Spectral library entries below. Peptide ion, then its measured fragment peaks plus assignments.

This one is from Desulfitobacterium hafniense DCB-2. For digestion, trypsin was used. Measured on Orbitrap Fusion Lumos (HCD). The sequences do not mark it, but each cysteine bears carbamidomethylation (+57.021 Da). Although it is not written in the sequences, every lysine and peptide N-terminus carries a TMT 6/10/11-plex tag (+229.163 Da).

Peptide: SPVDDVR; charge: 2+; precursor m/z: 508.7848
862.448 [4]
861.449 [4]
859.440 [4]
858.440 [3]
787.402 [2]
743.384 [32] <b5>
725.374 [1] <b5-18>
700.369 [5] <y6>
671.400 [3]
628.357 [12] <b4>
513.329 [4] <b3>
485.334 [2] <a3>
473.297 [1]
427.187 [6] <internal PVDD>
389.218 [8] <y3>
384.249 [1]
317.206 [20] <b1>
312.158 [3] <internal PVD>
289.210 [8] <a1>
287.194 [1]
274.190 [100] <y2>
257.163 [7] <y2-17>
256.179 [1] <y2-18>
239.152 [2]
230.172 [17] <intact tag>
215.141 [1]
197.130 [2] <internal PV>
193.635 [3]
188.161 [1]
187.109 [2]
186.155 [1]
176.161 [1]
175.120 [24] <y1>
173.151 [2]
169.135 [3] <internal PV-28>
158.094 [5] <y1-17>
142.099 [4]
116.072 [2]
115.088 [1]
Chance of being right: 95%

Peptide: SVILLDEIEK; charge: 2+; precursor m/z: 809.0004
1462.873 [10]
1461.876 [9]
1459.865 [24]
1458.867 [18]
1441.851 [4]
1387.829 [8]
1300.795 [8] <y9>
1259.735 [3]
1241.724 [10] <b9>
1201.728 [22] <y8>
1112.681 [14] <b8>
1088.644 [37] <y7>
1084.686 [3] <a8>
999.596 [42] <b7>
975.560 [37] <y6>
971.601 [8] <a7>
870.553 [58] <b6>
862.475 [37] <y5>
799.996 [4] <p-18^2>
768.448 [4]
755.526 [23] <b5>
747.448 [40] <y4>
729.437 [9] <y4-18>
727.531 [3] <a5>
642.441 [69] <b4>
639.405 [4]
618.405 [24] <y3>
614.446 [8] <a4>
584.331 [3]
568.368 [4]
529.357 [95] <b3>
528.373 [4]
505.320 [35] <y2>
501.362 [21] <a3>
487.310 [4] <y2-18>
471.247 [6] <internal LLDE>
416.272 [100] <b2>
415.288 [5]
398.262 [9] <b2-18>
388.277 [38] <a2>
386.261 [3]
376.277 [46] <y1>
372.246 [3]
370.267 [3]
358.162 [6] <internal LDE>
342.203 [5] <internal LLD>
317.203 [70] <b1>
313.245 [3]
299.193 [4]
289.208 [18] <a1>
287.193 [3]
245.077 [5] <internal DE>
230.177 [4]
230.171 [95] <intact tag>
229.119 [3] <internal LD>
227.176 [4] <internal IL>
213.160 [3] <internal VI>
199.181 [4] <internal IL-28>
188.160 [10]
186.153 [5]
178.254 [8]
176.160 [7]
175.157 [3]
173.150 [4]
Chance of being right: 99%